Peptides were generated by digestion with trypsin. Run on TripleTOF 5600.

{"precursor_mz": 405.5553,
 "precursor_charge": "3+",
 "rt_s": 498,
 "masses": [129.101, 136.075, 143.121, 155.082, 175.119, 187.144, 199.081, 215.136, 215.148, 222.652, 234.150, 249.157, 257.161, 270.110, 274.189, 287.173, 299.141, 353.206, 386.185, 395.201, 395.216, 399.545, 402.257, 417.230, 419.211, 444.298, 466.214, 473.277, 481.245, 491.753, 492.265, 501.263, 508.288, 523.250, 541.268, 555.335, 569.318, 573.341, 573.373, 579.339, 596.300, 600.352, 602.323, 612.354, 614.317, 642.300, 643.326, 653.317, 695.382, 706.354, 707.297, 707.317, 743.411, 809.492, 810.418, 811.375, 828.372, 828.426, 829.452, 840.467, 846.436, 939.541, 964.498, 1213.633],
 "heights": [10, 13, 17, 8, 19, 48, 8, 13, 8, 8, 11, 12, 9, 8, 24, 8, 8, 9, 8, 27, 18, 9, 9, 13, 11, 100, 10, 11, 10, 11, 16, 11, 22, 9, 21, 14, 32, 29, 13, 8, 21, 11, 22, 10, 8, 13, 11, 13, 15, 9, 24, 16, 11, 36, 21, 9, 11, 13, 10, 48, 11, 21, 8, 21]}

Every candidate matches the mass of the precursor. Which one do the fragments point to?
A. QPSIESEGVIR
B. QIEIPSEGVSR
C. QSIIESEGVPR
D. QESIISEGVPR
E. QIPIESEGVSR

Candidate A: QPSIESEGVIR. Matched b and y ions per candidate: 8 for A, 1 for B, 1 for C, 1 for D and 1 for E.

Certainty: 0.90
Explained peaks: 175.119 y1 | 222.652 y4^2 | 287.173 y5^2 | 395.216 y7^2 | 399.545 parent-H2O^3 | 444.298 y4 | 555.335 y5-H2O | 573.341 y5 | 614.317 a6 | 642.300 b6 | 828.372 b8